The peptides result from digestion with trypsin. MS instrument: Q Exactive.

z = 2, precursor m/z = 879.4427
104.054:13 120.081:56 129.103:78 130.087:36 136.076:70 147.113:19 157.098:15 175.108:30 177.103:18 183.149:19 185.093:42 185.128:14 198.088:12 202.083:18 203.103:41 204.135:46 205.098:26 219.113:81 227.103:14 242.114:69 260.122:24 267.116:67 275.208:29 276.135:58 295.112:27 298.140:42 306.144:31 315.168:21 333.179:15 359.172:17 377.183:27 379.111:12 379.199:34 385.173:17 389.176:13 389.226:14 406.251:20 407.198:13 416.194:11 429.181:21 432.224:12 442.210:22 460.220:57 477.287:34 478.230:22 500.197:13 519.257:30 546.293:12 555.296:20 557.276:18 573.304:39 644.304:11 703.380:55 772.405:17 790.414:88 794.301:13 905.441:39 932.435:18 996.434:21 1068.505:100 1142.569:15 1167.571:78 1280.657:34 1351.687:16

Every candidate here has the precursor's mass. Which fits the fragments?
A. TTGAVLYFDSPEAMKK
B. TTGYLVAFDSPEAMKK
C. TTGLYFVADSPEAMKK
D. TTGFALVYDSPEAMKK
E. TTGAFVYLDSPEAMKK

Answer: D
Matched b and y ions: 9 for A, 9 for B, 9 for C, 14 for D and 11 for E.

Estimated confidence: 99%
Peaks accounted for: y1 147.113; y2 275.208; y3 406.251; y4 477.287; y6 703.380; y7 790.414; y8 905.441; y9 1068.505; y10 1167.571; y11 1280.657; y12 1351.687; b2 203.103; b3 260.122; b5 478.230; y1-H2O 129.103; y1-NH3 130.087; y3-NH3 389.226; y7-H2O 772.405; b2-H2O 185.093; b3-H2O 242.114; b5-H2O 460.220; b6-H2O 573.304; a2 175.108; GF-CO internal 177.103; AL internal 185.128; GF internal 205.098; FA internal 219.113; PE internal 227.103; GFA internal 276.135; PEA internal 298.140; TGF internal 306.144; TGFA internal 377.183; SPEA internal 385.173; PEAM internal 429.181; PEAMK internal 557.276; immonium M 104.054; immonium F 120.081; immonium Y 136.076